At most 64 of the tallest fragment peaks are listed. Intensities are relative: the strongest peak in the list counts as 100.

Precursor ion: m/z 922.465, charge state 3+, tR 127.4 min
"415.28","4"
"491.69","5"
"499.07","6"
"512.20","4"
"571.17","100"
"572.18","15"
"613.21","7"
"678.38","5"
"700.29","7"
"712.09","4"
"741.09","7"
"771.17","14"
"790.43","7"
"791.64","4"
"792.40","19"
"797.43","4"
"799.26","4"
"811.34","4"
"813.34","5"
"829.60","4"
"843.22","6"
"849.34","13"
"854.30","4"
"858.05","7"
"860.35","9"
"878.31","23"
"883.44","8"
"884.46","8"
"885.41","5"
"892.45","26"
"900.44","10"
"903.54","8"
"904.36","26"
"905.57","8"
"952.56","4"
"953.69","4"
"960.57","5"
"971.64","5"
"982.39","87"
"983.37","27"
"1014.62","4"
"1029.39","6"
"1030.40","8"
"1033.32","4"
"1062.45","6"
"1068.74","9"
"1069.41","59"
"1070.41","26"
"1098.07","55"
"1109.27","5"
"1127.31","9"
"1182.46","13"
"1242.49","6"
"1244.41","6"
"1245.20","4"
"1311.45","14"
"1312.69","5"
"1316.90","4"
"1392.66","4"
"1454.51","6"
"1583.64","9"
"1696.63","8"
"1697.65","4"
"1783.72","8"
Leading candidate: QSLSKVLLNDKNNELSDGTNFWDK
Est. probability: 90%
Modified residues: none
Monoisotopic mass: 2764.3668 Da
Explained intensity: 38%
Bonds covered: 4 of 23
Observed mass: 2764.373 Da
Residues the ladder does not order: Q1-N13, D17-K24
Peaks accounted for: 491.69 = y8^2, 792.40 = b14^2, 849.34 = y7-H2O or b15^2, 883.44 = b16-H2O^2 or y15-NH3^2, 892.45 = b16^2, 982.39 = y8, 1069.41 = y9, 1070.41 = y9+i, 1182.46 = y10, 1311.45 = y11, 1454.51 = b13, 1583.64 = b14, 1696.63 = b15, 1697.65 = b15+i, 1783.72 = b16

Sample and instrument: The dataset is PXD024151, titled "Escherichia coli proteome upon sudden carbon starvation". The sample derives from Escherichia coli. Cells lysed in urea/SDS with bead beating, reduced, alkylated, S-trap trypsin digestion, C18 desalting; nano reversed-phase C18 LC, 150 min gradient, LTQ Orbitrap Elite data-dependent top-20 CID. Conditions of this sample: material: cells. Proteolysis: trypsin. The instrument was LTQ Orbitrap Elite, and the fragmentation method was CID. Fragment m/z values are accurate only to about 0.5.